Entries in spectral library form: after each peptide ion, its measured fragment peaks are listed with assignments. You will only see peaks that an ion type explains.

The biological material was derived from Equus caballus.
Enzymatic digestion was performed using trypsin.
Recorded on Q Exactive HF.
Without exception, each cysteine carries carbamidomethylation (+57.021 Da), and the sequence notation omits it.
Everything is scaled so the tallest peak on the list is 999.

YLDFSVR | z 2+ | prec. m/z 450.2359
136.076	999	imm Y
158.092	44	y1-NH3
175.119	185	y1
187.108	24	SV internal
235.109	42	FS internal
249.160	245	a2
332.125	42	DFS-H2O internal
350.135	35	DFS internal
361.219	32	y3
508.288	281	y4
623.316	274	y5
736.397	82	y6
Estimated probability: 99%

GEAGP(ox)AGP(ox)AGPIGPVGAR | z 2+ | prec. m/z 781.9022
143.082	217	GP(ox)-CO internal
155.082	181	GP internal
157.097	214	VG internal
159.077	124	a2
171.077	492	GP(ox) internal
175.119	155	y1
185.093	185	P(ox)A internal
187.072	256	b2
226.118	148	AGP internal
242.114	554	AGP(ox) internal
299.135	155	GP(ox)AG internal
303.179	126	y3
483.221	105	P(ox)AGP(ox)AG internal
499.299	134	y5
556.321	433	y6
766.457	508	y8
823.480	574	y9
894.519	153	y10
1007.566	999	y11
1064.587	613	y12
1135.630	147	y13
1248.674	234	y14
1305.685	117	y15
Estimated probability: 90%